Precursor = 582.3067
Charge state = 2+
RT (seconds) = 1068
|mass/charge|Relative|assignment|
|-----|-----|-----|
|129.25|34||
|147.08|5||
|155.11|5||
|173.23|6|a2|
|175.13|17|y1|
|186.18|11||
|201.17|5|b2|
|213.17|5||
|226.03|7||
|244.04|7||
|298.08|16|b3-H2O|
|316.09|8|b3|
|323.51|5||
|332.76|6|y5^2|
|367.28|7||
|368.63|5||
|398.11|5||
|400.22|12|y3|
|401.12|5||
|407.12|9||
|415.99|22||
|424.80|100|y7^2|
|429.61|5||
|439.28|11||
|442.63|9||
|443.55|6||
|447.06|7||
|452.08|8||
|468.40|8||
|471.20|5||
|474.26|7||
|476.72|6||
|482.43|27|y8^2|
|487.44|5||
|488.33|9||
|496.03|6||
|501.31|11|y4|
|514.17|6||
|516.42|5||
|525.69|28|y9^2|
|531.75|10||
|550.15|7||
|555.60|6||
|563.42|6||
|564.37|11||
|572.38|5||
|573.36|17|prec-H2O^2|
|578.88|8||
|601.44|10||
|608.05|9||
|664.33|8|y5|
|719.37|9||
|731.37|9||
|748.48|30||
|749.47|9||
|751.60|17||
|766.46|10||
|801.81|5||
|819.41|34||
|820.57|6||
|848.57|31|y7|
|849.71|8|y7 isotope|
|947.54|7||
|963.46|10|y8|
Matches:
1) ISDPSYTPKR [99%]
Elemental formula: C51H82N14O17 | Calculated monoisotopic mass: 1162.5982 Da | Intensity explained: 41% | Cleavages seen: 7 of 9 | Measured neutral mass: 1162.599 Da | Residues the ladder does not order: P4-S5, P8-K9

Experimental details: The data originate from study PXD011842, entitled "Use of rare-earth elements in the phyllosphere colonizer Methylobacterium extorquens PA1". Taxon: Methylorubrum extorquens PA1. Sample conditions: strain: PA1; material: bacterial cells; setting: in planta (Arabidopsis thaliana phyllosphere). Proteins were cut into peptides with trypsin. MS instrument: Orbitrap Fusion | fragmentation: HCD. Expect fragment mass errors of up to 0.5 m/z.